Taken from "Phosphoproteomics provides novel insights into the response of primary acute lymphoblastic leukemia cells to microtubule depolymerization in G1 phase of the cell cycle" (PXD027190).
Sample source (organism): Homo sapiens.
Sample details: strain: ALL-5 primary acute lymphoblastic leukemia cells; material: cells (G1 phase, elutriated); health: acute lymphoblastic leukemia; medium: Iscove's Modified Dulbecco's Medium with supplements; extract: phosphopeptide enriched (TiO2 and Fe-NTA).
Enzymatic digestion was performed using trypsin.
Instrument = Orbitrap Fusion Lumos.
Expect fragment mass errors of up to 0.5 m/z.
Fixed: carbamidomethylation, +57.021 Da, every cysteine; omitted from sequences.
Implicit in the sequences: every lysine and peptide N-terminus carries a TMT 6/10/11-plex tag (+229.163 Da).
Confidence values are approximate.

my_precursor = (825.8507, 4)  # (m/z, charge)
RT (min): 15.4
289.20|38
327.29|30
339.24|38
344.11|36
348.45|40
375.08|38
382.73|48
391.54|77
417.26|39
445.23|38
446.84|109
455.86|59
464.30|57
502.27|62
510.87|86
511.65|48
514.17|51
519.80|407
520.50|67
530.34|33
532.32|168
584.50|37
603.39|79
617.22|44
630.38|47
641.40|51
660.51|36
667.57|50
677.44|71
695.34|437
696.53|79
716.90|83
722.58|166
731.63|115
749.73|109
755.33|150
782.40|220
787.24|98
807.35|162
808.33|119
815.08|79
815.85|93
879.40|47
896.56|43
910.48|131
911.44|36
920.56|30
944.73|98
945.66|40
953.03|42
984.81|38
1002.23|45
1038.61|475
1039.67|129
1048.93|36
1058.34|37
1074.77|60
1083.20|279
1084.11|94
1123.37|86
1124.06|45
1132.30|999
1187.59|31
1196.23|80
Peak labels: 289.20: y(3) +GGR, 641.40: y(6) +GS[Phospho]Q, 603.39: y(11)++, 731.63: y(13)++ +QQ, 944.73: y(17)++, 1132.30: y(20)++ +PYN, 1196.23: y(21)++ +Q, 445.23: b(2) +QS, 532.32: b(3) +S, 695.34: b(4) +Y, 782.40: b(5) +S, 910.48: b(6) +Q, 1038.61: b(7) +Q, 519.80: b(7)++, 920.56: b(14)++, 630.38: y(7)-H3PO4, 953.03: y(18)-H3PO4++, 677.44: b(4)-H2O, 1083.20: y(20)-H3PO4++ or y(19)++, 696.53: b(4) 13C, 1039.67: b(7) 13C
Interpretation: QSSYSQQPYNNQGQQQNM[Oxidation]ESSGS[Phospho]QGGR
Probability: 70%
Other possibilities: QSSYSQQPYNNQGQQQNM[Oxidation]ESS[Phospho]GSQGGR (15%); QSSYSQQPYNNQGQQQNM[Oxidation]ES[Phospho]SGSQGGR (10%)
Source protein: TATA-binding protein-associated factor 2N (TAF15, Q92804) | Protein positions: 75-101 | Neutral mass: 3299.374 Da